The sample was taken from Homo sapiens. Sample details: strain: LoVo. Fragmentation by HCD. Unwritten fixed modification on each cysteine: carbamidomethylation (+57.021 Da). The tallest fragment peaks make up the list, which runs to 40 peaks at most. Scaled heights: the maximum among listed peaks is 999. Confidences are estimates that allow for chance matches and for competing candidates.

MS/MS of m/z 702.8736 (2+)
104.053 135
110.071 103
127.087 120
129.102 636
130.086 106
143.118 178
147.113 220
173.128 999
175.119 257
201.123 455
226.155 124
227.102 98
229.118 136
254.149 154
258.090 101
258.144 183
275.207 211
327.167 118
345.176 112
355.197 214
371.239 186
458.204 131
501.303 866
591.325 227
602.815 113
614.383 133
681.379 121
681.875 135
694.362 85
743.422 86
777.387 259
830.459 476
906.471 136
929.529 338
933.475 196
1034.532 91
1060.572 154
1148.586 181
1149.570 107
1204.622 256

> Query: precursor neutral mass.
1403.733 Da, where the mass equals 2 times (m/z − 1.00728).

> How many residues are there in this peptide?
13 amino acid residues.

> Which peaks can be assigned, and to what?
147.113 (y1), 275.207 (y2), 501.303 (y4), 614.383 (y5), 743.422 (y6), 830.459 (y7), 929.529 (y8), 1060.572 (y9), 1204.622 (y11), 602.815 (y11++), 201.123 (b2), 258.144 (b3), 345.176 (b4), 129.102 (y1-H2O), 130.086 (y1-NH3), 327.167 (b4-H2O), 458.204 (b5-H2O), 173.128 (a2), 694.362 (prec-NH3++), 227.102 (internal-PE), 355.197 (internal-PEK), 104.053 (immonium M)

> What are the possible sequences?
{"SLGSMVSEIPEKK": "very high, 99%"}

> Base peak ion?
Identity of m/z 173.128: a2 - the first 2 residues (SL), charge 1+, minus CO.

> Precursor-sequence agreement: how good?
m/z calculated: 702.8738. Resulting error: -0.3 ppm.

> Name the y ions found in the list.
y1, y2, y4, y5, y6, y7, y8, y9 and y11.

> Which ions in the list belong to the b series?
b2, b3 and b4.